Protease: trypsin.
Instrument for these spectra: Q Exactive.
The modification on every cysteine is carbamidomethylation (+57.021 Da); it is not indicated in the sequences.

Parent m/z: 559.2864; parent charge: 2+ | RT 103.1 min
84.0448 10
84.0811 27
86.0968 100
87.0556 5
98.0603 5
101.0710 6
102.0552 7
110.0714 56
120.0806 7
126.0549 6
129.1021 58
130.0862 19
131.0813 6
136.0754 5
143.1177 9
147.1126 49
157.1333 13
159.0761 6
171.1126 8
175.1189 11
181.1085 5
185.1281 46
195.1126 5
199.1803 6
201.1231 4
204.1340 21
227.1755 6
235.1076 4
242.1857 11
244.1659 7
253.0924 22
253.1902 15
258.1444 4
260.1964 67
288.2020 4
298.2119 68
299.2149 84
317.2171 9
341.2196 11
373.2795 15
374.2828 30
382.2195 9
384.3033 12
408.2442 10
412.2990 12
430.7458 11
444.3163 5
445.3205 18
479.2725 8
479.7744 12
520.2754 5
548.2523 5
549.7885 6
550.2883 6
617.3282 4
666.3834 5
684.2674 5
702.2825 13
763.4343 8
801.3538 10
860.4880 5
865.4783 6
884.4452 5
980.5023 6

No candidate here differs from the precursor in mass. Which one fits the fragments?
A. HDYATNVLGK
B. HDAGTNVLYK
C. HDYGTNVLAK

A fits best. Count the b and y ions that match: 8 for A, 4 for B and 4 for C.

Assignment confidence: 99%
Matched peaks: [(147.1126, "y1"), (204.1340, "y2"), (317.2171, "y3"), (865.4783, "y8"), (980.5023, "y9"), (253.0924, "b2"), (702.2825, "b6"), (801.3538, "b7"), (129.1021, "y1-H2O"), (130.0862, "y1-NH3"), (684.2674, "b6-H2O"), (84.0811, "imm K-NH3"), (86.0968, "imm L/I"), (87.0556, "imm N"), (110.0714, "imm H"), (136.0754, "imm Y")]